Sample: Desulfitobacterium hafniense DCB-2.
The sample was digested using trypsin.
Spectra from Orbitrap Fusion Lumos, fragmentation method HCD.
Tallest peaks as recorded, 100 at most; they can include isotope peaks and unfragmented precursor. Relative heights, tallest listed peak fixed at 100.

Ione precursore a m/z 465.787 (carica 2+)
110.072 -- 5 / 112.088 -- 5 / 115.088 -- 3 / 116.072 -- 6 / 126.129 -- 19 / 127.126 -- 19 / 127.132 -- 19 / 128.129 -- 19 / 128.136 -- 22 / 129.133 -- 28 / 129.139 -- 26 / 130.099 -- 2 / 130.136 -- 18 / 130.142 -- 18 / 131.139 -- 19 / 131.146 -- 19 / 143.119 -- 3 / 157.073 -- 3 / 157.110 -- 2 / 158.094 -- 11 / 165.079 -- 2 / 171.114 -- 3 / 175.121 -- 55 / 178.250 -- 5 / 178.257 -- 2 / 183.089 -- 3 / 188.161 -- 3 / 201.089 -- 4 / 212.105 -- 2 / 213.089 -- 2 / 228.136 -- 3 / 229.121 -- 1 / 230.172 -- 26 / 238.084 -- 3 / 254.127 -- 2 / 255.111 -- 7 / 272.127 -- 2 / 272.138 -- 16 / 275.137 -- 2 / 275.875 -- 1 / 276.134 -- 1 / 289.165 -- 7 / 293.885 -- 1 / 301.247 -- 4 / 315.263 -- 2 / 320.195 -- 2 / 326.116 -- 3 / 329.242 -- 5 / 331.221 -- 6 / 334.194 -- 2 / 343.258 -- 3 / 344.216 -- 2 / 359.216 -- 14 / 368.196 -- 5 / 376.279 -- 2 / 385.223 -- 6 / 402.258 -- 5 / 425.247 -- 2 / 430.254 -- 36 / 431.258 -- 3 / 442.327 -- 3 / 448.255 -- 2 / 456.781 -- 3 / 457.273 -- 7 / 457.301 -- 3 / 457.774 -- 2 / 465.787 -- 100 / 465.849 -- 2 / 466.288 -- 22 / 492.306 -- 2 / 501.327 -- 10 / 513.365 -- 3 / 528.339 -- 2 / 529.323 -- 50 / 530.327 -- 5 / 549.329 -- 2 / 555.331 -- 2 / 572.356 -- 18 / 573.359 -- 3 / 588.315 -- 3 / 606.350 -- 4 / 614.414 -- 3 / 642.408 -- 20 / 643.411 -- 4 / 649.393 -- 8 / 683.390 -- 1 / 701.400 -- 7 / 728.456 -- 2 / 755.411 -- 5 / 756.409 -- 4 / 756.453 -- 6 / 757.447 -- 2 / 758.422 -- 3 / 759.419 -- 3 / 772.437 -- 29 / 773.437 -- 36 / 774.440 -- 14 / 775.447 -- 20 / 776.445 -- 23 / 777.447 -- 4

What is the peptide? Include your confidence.
[TMT6plex]-IVAEGGR
Match probability: 85%

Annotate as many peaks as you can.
{"112.09": "imm R-NH3", "126.13": "reporter", "127.13": "reporter", "127.13": "reporter", "128.13": "reporter", "128.14": "reporter", "129.13": "reporter", "129.14": "reporter", "130.14": "reporter", "130.14": "reporter", "131.14": "reporter", "131.15": "reporter", "157.11": "y1-H2O", "158.09": "y1-NH3", "175.12": "y1", "230.17": "whole tag", "272.14": "y3-NH3", "289.17": "y3", "315.26": "a1", "343.26": "b1", "442.33": "b2", "456.78": "precursor-H2O++", "457.27": "precursor-NH3++", "457.77": "precursor-NH3++ iso1", "465.79": "precursor++", "466.29": "precursor++ iso1", "513.37": "b3", "588.32": "y6", "614.41": "a4", "642.41": "b4", "643.41": "b4 iso1", "728.46": "a6", "756.45": "b6"}

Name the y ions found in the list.
y1, y3 and y6.

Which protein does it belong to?
Hydrogenase, Fe-only (Dhaf_2037, B8FRF9), residues 396 to 402.

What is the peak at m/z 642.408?
Assignment for m/z 642.408: b4, i.e. the first 4 residues (IVAE), charge 1+.